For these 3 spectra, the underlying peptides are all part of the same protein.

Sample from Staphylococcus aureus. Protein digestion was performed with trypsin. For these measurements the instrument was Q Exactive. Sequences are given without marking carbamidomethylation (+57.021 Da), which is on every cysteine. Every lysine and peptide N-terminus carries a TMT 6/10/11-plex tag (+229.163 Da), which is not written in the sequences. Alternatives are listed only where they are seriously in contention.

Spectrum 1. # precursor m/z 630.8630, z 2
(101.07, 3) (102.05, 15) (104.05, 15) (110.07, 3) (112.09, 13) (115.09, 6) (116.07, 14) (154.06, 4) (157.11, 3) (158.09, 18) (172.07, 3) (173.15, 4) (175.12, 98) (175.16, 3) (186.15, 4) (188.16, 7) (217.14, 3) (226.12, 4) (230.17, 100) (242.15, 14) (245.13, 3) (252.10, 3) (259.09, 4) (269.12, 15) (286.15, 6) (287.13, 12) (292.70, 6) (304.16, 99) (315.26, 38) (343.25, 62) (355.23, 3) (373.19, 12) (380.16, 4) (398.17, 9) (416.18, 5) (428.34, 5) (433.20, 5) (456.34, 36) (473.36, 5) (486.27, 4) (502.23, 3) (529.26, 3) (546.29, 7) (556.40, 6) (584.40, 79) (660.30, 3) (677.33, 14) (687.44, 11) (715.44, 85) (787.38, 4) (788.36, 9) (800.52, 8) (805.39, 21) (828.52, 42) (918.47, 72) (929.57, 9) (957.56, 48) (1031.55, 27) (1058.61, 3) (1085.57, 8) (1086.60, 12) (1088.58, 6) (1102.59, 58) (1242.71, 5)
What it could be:
#1 IIQMLEER | 0.99
Fragment assignments:
* 175.12 = y1
* 304.16 = y2
* 433.20 = y3
* 546.29 = y4
* 677.33 = y5
* 805.39 = y6
* 918.47 = y7
* 343.25 = b1
* 456.34 = b2
* 584.40 = b3
* 715.44 = b4
* 828.52 = b5
* 957.56 = b6
* 1086.60 = b7
* 157.11 = y1-H2O
* 158.09 = y1-NH3
* 286.15 = y2-H2O
* 287.13 = y2-NH3
* 416.18 = y3-NH3
* 529.26 = y4-NH3
* 660.30 = y5-NH3
* 787.38 = y6-H2O
* 788.36 = y6-NH3
* 315.26 = a1
* 428.34 = a2
* 556.40 = a3
* 687.44 = a4
* 800.52 = a5
* 929.57 = a6
* 1058.61 = a7
* 217.14 = int. ML-CO
* 242.15 = int. IQ
* 245.13 = int. ML
* 259.09 = int. EE
* 373.19 = int. IQM
* 486.27 = int. IQML
* 502.23 = int. QMLE
* 101.07 = imm Q
* 102.05 = imm E
* 104.05 = imm M
* 112.09 = imm R-NH3
* 230.17 = whole tag

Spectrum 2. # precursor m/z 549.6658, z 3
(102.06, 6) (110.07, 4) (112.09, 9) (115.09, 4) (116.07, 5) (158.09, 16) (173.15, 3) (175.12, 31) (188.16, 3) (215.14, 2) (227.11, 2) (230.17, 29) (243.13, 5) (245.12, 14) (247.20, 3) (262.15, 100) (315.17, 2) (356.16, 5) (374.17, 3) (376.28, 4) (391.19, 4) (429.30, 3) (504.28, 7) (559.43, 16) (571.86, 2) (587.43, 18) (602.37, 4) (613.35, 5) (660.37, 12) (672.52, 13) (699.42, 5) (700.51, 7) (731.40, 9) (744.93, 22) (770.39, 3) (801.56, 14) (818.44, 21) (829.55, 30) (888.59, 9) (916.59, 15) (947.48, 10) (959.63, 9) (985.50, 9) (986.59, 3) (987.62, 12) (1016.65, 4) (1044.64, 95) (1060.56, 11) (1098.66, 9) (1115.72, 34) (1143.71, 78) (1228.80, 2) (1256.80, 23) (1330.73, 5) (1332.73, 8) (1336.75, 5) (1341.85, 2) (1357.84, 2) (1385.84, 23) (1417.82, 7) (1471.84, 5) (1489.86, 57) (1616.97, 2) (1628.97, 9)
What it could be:
#1 KLESAGVIESR | 0.99
Fragment assignments:
* 175.12 = y1
* 262.15 = y2
* 391.19 = y3
* 504.28 = y4
* 660.37 = y6
* 731.40 = y7
* 818.44 = y8
* 947.48 = y9
* 1060.56 = y10
* 587.43 = b1
* 700.51 = b2
* 829.55 = b3
* 916.59 = b4
* 987.62 = b5
* 1044.64 = b6
* 1143.71 = b7
* 1256.80 = b8
* 1385.84 = b9
* 158.09 = y1-NH3
* 245.12 = y2-NH3
* 374.17 = y3-NH3
* 559.43 = a1
* 672.52 = a2
* 801.56 = a3
* 888.59 = a4
* 959.63 = a5
* 1016.65 = a6
* 1115.72 = a7
* 1228.80 = a8
* 1357.84 = a9
* 215.14 = int. LE-CO
* 243.13 = int. LE
* 315.17 = int. SAGV
* 102.06 = imm E
* 112.09 = imm R-NH3
* 230.17 = whole tag

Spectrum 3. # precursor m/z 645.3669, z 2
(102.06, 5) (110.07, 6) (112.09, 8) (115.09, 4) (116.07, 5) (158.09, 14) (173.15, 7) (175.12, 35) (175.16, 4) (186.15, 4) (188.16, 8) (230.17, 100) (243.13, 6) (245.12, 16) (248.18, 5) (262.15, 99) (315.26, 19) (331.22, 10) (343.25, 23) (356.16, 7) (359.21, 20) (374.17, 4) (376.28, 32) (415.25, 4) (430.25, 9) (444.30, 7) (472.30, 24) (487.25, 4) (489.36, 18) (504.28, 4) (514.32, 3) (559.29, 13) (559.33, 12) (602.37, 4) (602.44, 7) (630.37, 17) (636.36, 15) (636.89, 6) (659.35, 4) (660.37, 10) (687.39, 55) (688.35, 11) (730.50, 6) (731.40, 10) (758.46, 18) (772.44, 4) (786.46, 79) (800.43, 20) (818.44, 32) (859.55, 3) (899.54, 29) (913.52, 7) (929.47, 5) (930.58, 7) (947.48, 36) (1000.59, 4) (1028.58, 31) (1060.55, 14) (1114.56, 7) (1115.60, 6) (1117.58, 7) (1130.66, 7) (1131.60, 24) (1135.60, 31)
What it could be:
#1 LESAGVIESR | 0.99
Fragment assignments:
* 175.12 = y1
* 262.15 = y2
* 504.28 = y4
* 660.37 = y6
* 731.40 = y7
* 818.44 = y8
* 947.48 = y9
* 343.25 = b1
* 472.30 = b2
* 559.33 = b3
* 630.37 = b4
* 687.39 = b5
* 786.46 = b6
* 899.54 = b7
* 1028.58 = b8
* 158.09 = y1-NH3
* 245.12 = y2-NH3
* 374.17 = y3-NH3
* 487.25 = y4-NH3
* 929.47 = y9-H2O
* 315.26 = a1
* 444.30 = a2
* 602.37 = a4
* 758.46 = a6
* 1000.59 = a8
* 636.36 = parent-H2O²⁺
* 243.13 = int. IE
* 102.06 = imm E
* 112.09 = imm R-NH3
* 230.17 = whole tag

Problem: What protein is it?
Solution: Global transcriptional regulator CodY (codY, P63843).

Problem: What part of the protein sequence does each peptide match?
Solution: IIQMLEER (62-69), KLESAGVIESR (223-233), LESAGVIESR (224-233).

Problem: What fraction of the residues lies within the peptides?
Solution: 7% coverage, from 19 of 257 residues.